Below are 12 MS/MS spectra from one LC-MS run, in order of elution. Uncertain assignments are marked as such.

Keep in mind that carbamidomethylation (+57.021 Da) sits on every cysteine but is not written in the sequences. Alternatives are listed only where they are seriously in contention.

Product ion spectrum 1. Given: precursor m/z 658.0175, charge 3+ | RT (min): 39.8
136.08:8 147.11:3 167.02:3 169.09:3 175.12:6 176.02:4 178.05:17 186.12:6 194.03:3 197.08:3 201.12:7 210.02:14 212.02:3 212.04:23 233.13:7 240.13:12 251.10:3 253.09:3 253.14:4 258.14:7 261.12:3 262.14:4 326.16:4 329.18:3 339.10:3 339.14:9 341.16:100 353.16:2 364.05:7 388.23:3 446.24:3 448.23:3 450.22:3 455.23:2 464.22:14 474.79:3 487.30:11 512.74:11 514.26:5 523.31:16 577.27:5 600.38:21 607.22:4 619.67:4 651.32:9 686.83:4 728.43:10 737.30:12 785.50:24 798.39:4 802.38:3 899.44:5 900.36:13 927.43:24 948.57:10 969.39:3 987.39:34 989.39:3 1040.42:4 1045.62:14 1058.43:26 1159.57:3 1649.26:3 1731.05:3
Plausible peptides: {"DLERHFEPYGKIVNVR": "99%"}
Labelled peaks: 175.12 (y1), 388.23 (y3), 487.30 (y4), 600.38 (y5), 785.50 (y7), 948.57 (y8), 474.79 (y8 2+), 1045.62 (y9), 523.31 (y9 2+), 619.67 (y15 3+), 514.26 (b4), 651.32 (b5), 326.16 (b5 2+), 798.39 (b6), 927.43 (b7), 464.22 (b7 2+), 512.74 (b8 2+), 686.83 (b11 2+), 201.12 (a2), 899.44 (a7), 446.24 (internal-PYGK), 136.08 (imm. Y)

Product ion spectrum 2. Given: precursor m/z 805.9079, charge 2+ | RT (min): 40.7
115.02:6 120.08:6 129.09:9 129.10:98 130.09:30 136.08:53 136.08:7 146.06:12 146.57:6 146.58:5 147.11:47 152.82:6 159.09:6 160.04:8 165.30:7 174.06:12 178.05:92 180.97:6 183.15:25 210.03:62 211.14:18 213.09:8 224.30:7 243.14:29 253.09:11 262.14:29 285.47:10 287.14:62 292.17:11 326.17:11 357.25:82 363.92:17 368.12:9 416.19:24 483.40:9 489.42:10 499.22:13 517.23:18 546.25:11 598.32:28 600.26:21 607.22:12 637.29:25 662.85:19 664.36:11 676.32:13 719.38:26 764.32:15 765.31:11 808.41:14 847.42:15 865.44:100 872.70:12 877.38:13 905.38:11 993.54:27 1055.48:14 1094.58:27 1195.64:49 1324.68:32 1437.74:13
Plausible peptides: {"[+42.0106]-MIETTKGGSGSYPIK": "99%"}
Labelled peaks: 147.11 (y1), 357.25 (y3), 808.41 (y8), 865.44 (y9), 993.54 (y10), 1094.58 (y11), 1195.64 (y12), 598.32 (y12 2+), 1324.68 (y13), 662.85 (y13 2+), 719.38 (y14 2+), 174.06 (b1), 287.14 (b2), 416.19 (b3), 517.23 (b4), 546.25 (b11 2+), 676.32 (b13 2+), 129.10 (y1-H2O), 130.09 (y1-NH3), 499.22 (b4-H2O), 600.26 (b5-H2O), 146.06 (a1), 183.15 (internal-PI-CO), 211.14 (internal-PI), 243.14 (internal-IE), 136.08 (imm. Y)

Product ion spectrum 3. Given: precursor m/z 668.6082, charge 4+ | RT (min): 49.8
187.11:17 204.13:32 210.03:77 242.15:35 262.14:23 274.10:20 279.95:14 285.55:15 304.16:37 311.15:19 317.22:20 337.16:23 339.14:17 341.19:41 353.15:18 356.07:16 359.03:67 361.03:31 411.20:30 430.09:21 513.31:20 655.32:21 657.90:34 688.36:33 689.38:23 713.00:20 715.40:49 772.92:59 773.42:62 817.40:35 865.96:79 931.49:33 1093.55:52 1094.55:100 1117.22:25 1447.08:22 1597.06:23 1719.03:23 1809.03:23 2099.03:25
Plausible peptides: {"TGDEKPITVSVDDGIRPTTTLASLGK": "90%"}
Labelled peaks: 204.13 (y2), 317.22 (y3), 657.90 (y13 2+), 715.40 (y14 2+), 772.92 (y15 2+), 865.96 (y17 2+), 274.10 (b3), 187.11 (y2-NH3), 773.42 (y15 2+ iso1)

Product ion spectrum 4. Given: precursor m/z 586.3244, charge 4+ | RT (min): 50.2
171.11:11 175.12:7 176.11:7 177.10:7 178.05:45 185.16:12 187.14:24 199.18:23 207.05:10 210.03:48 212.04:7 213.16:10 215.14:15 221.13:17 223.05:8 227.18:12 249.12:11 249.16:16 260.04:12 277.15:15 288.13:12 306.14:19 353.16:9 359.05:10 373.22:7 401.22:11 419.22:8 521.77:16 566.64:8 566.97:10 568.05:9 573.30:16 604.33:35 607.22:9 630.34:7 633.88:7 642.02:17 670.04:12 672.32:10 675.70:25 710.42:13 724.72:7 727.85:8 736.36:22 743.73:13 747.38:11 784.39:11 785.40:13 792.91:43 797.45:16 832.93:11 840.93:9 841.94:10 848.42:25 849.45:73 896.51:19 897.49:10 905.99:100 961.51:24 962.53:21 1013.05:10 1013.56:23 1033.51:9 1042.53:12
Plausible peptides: {"LGFTIILLTGRDEGHRSVTEK": "90%"}
Labelled peaks: 1042.53 (y9), 521.77 (y9 2+), 736.36 (y13 2+), 792.91 (y14 2+), 849.45 (y15 2+), 566.64 (y15 3+), 905.99 (y16 2+), 604.33 (y16 3+), 962.53 (y17 2+), 642.02 (y17 3+), 1013.05 (y18 2+), 675.70 (y18 3+), 724.72 (y19 3+), 743.73 (y20 3+), 171.11 (b2), 419.22 (b4), 727.85 (y13-NH3 2+), 784.39 (y14-NH3 2+), 840.93 (y15-NH3 2+), 401.22 (b4-H2O), 187.14 (internal-TI-CO), 199.18 (internal-II-CO), 215.14 (internal-TI), 221.13 (internal-FT-CO), 227.18 (internal-II), 249.12 (internal-FT), 288.13 (internal-GFT-H2O), 306.14 (internal-GFT), 1013.56 (y18 2+ iso1)

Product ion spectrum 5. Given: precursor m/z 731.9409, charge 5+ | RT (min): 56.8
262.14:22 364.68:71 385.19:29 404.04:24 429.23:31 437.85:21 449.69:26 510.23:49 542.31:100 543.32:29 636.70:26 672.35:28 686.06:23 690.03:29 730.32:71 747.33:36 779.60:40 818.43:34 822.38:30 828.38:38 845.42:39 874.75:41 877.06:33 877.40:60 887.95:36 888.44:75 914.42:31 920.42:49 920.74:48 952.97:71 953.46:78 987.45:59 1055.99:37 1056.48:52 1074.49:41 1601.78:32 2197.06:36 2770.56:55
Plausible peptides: {"NKWIPCVEFELEHGFVYREHGNSPGYYDGR": "90%"}
Labelled peaks: 510.23 (y4), 730.32 (y6), 987.45 (y17 2+), 1055.99 (y18 2+), 747.33 (y19 3+), 877.06 (y22 3+), 429.23 (b3), 542.31 (b4), 877.40 (y22 3+ iso1)

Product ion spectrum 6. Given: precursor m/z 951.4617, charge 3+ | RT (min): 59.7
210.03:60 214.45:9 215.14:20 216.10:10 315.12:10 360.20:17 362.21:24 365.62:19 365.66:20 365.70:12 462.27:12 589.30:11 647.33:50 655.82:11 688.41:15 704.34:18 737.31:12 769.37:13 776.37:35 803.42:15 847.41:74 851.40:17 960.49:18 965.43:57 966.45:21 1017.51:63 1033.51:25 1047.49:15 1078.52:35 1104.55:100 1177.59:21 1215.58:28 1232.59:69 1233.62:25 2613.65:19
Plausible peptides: {"FKAVELDTESDGSQIQSGLAEWTGQR": "90%"}
Labelled peaks: 360.20 (y3), 647.33 (y5), 776.37 (y6), 847.41 (y7), 960.49 (y8), 1017.51 (y9), 1104.55 (y10), 1232.59 (y11), 688.41 (b6), 803.42 (b7), 1033.51 (b9), 1215.58 (y11-NH3), 966.45 (y18-NH3 2+), 216.10 (internal-SQ)

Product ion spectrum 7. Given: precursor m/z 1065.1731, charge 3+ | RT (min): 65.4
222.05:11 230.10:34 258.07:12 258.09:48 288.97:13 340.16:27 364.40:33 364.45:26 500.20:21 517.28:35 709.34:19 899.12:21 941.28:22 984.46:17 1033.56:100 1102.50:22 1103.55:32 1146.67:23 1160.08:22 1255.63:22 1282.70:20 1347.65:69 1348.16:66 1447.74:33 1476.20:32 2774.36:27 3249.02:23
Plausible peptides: {"GGQPCPYDIVQESSEVDEGIPVKFSNWR": "90%"}
Labelled peaks: 709.34 (y5), 1033.56 (y8), 517.28 (y8 2+), 1447.74 (y12), 1103.55 (y19 2+), 1160.08 (y20 2+), 1347.65 (y23 2+), 1476.20 (y25 2+), 984.46 (y25 3+), 340.16 (b4), 500.20 (b5), 230.10 (internal-PC-CO), 258.09 (internal-PC)

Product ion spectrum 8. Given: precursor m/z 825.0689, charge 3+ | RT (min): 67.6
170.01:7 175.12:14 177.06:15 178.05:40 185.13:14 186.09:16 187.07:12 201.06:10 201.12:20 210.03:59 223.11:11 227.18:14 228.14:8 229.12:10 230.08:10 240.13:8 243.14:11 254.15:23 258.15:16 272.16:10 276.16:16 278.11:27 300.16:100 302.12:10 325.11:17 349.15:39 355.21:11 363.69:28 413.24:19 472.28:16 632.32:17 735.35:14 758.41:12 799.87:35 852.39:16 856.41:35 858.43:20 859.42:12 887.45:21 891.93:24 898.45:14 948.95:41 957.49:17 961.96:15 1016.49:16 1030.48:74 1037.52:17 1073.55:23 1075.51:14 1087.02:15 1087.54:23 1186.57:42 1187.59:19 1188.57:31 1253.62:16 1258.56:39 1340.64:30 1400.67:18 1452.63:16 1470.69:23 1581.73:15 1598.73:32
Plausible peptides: {"GLDSLRSEVNDVDWESTFYLK": "90%"}
Labelled peaks: 758.41 (y6), 887.45 (y7), 1073.55 (y8), 1188.57 (y9), 858.43 (b8), 957.49 (b9), 1186.57 (b11), 1400.67 (b13), 1598.73 (y13-NH3), 799.87 (y13-NH3 2+), 258.15 (a3)
Probably mixed in: ADLLYNAIEESNGFFRCPVEK, charge 3, m/z 824.73; its peaks: 187.07 (b2), 276.16 (y2), 300.16 (b3), 413.24 (b4), 472.28 (y4), 1253.62 (y10), 1340.64 (y11)

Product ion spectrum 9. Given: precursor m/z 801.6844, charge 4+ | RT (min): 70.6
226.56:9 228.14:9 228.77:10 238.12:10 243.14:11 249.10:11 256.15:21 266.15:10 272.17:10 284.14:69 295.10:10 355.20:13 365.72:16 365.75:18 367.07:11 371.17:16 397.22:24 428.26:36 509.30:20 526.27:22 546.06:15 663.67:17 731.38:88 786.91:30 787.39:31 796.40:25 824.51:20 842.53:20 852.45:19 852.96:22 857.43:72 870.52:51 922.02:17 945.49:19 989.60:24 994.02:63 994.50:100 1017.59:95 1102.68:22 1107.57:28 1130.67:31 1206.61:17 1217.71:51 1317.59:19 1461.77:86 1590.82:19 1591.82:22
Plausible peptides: {"LGVRVPTFFISPWIEPGTVIHGPNGPYPR": "45%", "LGVRVPTFFISPWIEPGTVLHGPNGPYPR": "45%"}
The sequence fits with Ile and with Leu.
Labelled peaks (first sequence): 272.17 (y2), 857.43 (y8), 994.50 (y9), 1107.57 (y10), 1461.77 (y14), 731.38 (y14 2+), 1590.82 (y15), 852.45 (y16 2+), 945.49 (y17 2+), 994.02 (y18 2+), 870.52 (b8), 1017.59 (b9), 509.30 (b9 2+), 1130.67 (b10), 1217.71 (b11), 786.91 (y15-H2O 2+), 787.39 (y15-NH3 2+), 842.53 (a8), 989.60 (a9), 1102.68 (a10), 243.14 (internal-IE), 256.15 (internal-PW-CO), 284.14 (internal-PW), 371.17 (internal-SPW), 397.22 (internal-PWI), 526.27 (internal-PWIE), 1591.82 (y15 iso1)

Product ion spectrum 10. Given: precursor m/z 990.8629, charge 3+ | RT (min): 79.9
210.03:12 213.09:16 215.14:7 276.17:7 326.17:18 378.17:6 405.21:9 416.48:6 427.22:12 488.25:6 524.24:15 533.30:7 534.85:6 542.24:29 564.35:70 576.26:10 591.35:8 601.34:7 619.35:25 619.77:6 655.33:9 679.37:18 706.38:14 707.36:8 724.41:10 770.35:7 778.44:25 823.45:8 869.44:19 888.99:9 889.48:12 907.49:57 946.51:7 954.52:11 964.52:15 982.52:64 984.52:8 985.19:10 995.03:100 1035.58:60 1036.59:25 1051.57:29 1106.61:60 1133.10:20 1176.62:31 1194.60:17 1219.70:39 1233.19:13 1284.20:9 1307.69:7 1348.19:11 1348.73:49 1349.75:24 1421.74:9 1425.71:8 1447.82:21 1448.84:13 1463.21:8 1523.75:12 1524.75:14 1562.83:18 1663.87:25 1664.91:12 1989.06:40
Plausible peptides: {"KFETLSYLPDLTDVELAKEVDYLLR": "99%"}
Labelled peaks: 564.35 (y4), 679.37 (y5), 778.44 (y6), 907.49 (y7), 1035.58 (y8), 1106.61 (y9), 1219.70 (y10), 1348.73 (y11), 1447.82 (y12), 724.41 (y12 2+), 1562.83 (y13), 1663.87 (y14), 888.99 (y15 2+), 946.51 (y16 2+), 1989.06 (y17), 995.03 (y17 2+), 1051.57 (y18 2+), 1133.10 (y19 2+), 1176.62 (y20 2+), 1348.19 (y23 2+), 1421.74 (y24 2+), 276.17 (b2), 405.21 (b3), 619.35 (b5), 706.38 (b6), 869.44 (b7), 982.52 (b8), 1194.60 (b10), 1307.69 (b11), 1523.75 (b13), 889.48 (y7-H2O), 823.45 (y14-H2O 2+), 488.25 (b4-H2O), 601.34 (b5-H2O), 964.52 (b8-H2O), 591.35 (a5), 985.19 (precursor-NH3 3+), 213.09 (internal-PD), 215.14 (internal-TL), 326.17 (internal-LPD), 378.17 (internal-FET), 427.22 (internal-PDLT), 542.24 (internal-PDLTD), 1524.75 (b13 iso1)

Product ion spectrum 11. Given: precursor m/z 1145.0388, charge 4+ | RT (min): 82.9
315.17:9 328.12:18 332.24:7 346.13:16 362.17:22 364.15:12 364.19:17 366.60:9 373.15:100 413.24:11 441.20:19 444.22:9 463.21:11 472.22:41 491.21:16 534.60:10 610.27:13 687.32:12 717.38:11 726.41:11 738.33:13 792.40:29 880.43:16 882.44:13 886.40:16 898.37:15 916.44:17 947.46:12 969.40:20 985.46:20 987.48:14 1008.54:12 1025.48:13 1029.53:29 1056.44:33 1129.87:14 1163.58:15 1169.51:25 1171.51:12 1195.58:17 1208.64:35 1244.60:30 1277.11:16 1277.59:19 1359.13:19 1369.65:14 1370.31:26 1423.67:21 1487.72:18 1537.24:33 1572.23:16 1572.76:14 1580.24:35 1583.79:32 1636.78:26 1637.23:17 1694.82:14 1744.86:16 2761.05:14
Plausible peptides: {"DAWVFDIDETLLSNIEYYKANGYGSEPYDSIKYNEVVEK": "90%"}
Labelled peaks: 717.38 (y6), 880.43 (y7), 1008.54 (y8), 1208.64 (y10), 1583.79 (y13), 792.40 (y13 2+), 1195.58 (y21 2+), 1277.11 (y22 2+), 1580.24 (y27 2+), 1636.78 (y28 2+), 373.15 (b3), 472.22 (b4), 1694.82 (y14-H2O), 1487.72 (b13-H2O), 315.17 (internal-LSN), 328.12 (internal-DET-H2O), 346.13 (internal-DET), 362.17 (internal-VFD), 491.21 (internal-FDID)

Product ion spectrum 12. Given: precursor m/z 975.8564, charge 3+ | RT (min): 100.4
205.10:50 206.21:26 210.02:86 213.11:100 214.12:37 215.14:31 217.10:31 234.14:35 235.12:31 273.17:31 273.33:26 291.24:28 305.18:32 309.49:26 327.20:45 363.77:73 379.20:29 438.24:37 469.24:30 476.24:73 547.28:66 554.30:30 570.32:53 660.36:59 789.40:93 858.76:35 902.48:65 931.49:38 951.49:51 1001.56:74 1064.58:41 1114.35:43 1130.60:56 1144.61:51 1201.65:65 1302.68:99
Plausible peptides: {"VGATAAVYTASILEYLTAEVLELAGNASK": "90%"}
Labelled peaks: 234.14 (y2), 305.18 (y3), 476.24 (y5), 547.28 (y6), 660.36 (y7), 789.40 (y8), 902.48 (y9), 1001.56 (y10), 1130.60 (y11), 1201.65 (y12), 1302.68 (y13), 570.32 (b7), 215.14 (internal-LT)

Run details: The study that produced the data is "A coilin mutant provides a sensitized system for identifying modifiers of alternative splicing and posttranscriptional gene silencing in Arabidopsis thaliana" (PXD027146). The sample was taken from Arabidopsis thaliana. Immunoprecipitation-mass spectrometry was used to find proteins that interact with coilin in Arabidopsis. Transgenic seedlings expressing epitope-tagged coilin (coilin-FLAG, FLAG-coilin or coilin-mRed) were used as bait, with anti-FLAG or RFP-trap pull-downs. Recorded for this sample: strain: Col-0; material: seedlings; time: 2 weeks old. Proteins were proteolysed with trypsin. Instrument: Q Exactive, HCD.